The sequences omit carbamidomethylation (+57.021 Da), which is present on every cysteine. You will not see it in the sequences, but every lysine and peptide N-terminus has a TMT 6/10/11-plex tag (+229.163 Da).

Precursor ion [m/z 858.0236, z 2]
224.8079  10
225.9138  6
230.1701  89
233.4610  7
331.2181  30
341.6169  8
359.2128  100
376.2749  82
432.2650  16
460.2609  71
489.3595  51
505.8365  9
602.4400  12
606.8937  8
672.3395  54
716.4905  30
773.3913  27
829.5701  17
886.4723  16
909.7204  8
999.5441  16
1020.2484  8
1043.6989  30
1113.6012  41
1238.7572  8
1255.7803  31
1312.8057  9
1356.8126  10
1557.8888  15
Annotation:
376.27  y1
489.36  y2
602.44  y3
716.49  y4
829.57  y5
1043.70  y7
1255.78  y9
1356.81  y10
359.21  b1
460.26  b2
672.34  b4
773.39  b5
886.47  b6
999.54  b7
1113.60  b8
1238.76  y9-17
331.22  a1
432.27  a2
230.17  tag ion
Peptide: ETPDTLLNILK
P(correct): 0.99
Next best: none close
Modified residues: only the fixed ones
Theoretical neutral mass: 1714.0282 Da
Error: +2.6 ppm
Bond coverage: 9 of 10
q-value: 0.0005
From protein: Serine/threonine-protein kinase Nek3 (NEK3, P51956)
Location: 410-420

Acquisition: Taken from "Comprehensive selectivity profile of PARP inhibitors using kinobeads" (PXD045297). Sample from Homo sapiens. Conditions of this sample: material: lysate mix of HEK293, K-562, HepG2 cells and placenta; method: kinobeads pull-down, TMT labelled. Enzymatic digestion was performed using trypsin.